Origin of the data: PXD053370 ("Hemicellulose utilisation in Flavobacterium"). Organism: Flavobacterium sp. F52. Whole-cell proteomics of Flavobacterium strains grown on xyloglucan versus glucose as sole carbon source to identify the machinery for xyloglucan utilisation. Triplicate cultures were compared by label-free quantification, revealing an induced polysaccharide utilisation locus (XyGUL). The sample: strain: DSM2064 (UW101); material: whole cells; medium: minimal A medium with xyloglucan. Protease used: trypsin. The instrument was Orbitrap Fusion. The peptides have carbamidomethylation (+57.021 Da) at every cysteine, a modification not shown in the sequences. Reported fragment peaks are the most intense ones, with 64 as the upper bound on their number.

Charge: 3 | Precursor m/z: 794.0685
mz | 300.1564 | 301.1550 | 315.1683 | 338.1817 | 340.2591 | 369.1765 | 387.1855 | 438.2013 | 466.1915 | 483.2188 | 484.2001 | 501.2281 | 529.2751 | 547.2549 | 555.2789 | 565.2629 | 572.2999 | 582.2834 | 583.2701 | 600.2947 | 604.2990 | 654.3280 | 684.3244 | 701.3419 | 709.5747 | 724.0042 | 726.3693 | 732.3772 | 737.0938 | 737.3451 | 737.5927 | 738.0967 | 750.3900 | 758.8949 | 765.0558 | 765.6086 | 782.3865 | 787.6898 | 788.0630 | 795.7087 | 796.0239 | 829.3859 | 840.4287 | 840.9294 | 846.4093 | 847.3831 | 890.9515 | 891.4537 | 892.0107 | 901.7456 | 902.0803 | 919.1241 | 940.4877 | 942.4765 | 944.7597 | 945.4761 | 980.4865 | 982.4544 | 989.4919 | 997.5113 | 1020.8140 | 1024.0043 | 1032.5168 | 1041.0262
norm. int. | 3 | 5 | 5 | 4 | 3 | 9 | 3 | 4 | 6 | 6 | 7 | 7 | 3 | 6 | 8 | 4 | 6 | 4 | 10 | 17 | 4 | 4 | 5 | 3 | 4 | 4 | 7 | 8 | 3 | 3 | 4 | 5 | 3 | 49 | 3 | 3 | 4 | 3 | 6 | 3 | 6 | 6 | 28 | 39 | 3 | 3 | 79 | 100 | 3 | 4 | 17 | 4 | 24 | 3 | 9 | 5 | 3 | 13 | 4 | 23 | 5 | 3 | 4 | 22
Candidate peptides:
* ADLSNVTYPIVAGHITFNEYR [secure]
Modifications: none
Molecular formula: C108H162N28O33
Theoretical neutral mass: 2379.1859 Da
Error: -0.9 ppm
Explained intensity: 74%
Cleavages seen: 10 of 20
Observed mass: 2379.184 Da
Residues whose order the peaks leave open: A1-L3, P9-V11, A12-H14, T16-E19, Y20-R21
Matched peaks: {"338.1817": "y_2 +YR", "829.3859": "y_6", "942.4765": "y_7 +I", "604.2990": "y_10^2+ +AGH", "758.8949": "y_13^2+ +PIV", "840.4287": "y_14^2+ +Y", "890.9515": "y_15^2+ +T", "940.4877": "y_16^2+ +V", "997.5113": "y_17^2+ +N", "1041.0262": "y_18^2+ +S", "300.1564": "b_3 +ADL", "387.1855": "b_4 +S", "501.2281": "b_5 +N", "600.2947": "b_6 +V", "701.3419": "b_7 +T", "750.3900": "y_13-NH3^2+", "1032.5168": "y_18-NH3^2+", "369.1765": "b_4-H2O", "483.2188": "b_5-H2O", "484.2001": "b_5-NH3", "582.2834": "b_6-H2O", "583.2701": "b_6-NH3", "684.3244": "b_7-NH3", "846.4093": "b_8-H2O", "847.3831": "b_8-NH3", "891.4537": "b_17-H2O^2+", "572.2999": "a_6", "788.0630": "parent-H2O^3+", "315.1683": "int(LSN)", "840.9294": "y_14^2+ isotope"}